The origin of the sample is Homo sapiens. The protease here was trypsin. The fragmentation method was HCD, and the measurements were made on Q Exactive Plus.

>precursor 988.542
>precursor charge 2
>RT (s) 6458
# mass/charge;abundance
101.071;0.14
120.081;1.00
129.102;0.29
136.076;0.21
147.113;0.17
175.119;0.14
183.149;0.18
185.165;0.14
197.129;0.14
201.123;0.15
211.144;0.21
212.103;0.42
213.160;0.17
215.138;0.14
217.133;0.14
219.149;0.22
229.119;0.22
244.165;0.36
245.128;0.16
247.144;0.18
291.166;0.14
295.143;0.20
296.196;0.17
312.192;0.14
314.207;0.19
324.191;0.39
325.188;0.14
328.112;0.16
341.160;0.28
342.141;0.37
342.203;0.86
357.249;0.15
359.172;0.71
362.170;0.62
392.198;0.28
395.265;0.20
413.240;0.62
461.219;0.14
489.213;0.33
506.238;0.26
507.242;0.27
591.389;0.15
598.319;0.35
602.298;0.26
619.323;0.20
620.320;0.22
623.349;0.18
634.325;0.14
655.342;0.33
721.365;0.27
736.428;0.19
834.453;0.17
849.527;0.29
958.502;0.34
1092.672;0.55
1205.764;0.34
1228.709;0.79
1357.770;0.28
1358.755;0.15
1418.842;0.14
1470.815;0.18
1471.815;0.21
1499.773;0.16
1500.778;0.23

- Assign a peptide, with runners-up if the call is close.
  NPFFLEPAIIITITDGSK - 0.99

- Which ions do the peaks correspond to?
  120.081 immonium F | 129.102 y1-H2O | 147.113 y1 | 212.103 b2 | 291.166 y3 | 341.160 b3-H2O | 342.141 b3-NH3 | 359.172 b3 | 392.198 internal PFF | 395.265 internal PAII | 489.213 b4-NH3 | 506.238 b4 | 507.242 y5 | 602.298 b5-NH3 | 619.323 b5 | 620.320 y6 | 634.325 internal PFFLE | 721.365 y7 | 834.453 y8 | 1228.709 y12 | 1357.770 y13

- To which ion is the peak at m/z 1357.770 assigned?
  What appears at m/z 1357.770 is y13, namely the last 13 residues (EPAIIITITDGSK), charge 1+.